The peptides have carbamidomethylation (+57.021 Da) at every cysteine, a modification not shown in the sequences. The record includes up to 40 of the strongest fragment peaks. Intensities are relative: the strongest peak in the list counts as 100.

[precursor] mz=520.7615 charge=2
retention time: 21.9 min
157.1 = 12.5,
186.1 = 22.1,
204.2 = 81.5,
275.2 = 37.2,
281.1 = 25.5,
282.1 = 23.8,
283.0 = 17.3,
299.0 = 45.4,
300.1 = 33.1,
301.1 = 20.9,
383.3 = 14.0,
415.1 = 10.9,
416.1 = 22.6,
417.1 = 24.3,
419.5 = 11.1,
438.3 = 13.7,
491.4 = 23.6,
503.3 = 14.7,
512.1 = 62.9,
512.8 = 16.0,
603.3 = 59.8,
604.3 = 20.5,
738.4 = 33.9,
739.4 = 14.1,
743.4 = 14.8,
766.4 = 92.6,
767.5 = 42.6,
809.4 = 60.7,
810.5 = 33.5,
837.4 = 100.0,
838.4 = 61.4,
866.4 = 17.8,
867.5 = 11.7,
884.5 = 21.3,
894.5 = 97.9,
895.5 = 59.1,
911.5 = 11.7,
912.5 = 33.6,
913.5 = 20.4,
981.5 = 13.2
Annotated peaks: 204.2 = y2+, 275.2 = y3+, 438.3 = y4+, 884.5 = y8+, 383.3 = b3+, 603.3 = b5+, 766.4 = b6+, 837.4 = b7+, 419.5 = b7++, 894.5 = b8+, 186.1 = y2-H2O+, 866.4 = y8-H2O+ or a8+, 512.1 = p-H2O++, 604.3 = b5+ iso1, 767.5 = b6+ iso1, 838.4 = b7+ iso1, 895.5 = b8+ iso1
Rank 1: RPEGYYAGK
Certainty: 99%
PTMs: none
Formula: C47H69N13O14
Monoisotopic mass: 1039.5087 Da
Precursor mass error: -0.2 ppm
Share of listed intensity explained: 60%
Bonds covered: 6 of 8
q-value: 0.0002
Precursor neutral mass: 1039.508 Da
Residues the ladder does not order: P2-E3, G4-Y5

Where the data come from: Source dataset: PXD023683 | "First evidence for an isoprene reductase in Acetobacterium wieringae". Sample details: organism: enrichment culture (Acetobacterium wieringae and Comamonas sp.); material: cells; medium: H2/bicarbonate minimal medium; treatment: isoprene; time: 10 days. Digestion protease: trypsin. Recorded with HCD fragmentation (instrument: Orbitrap Fusion Lumos). Fragment tolerance: 0.5 m/z.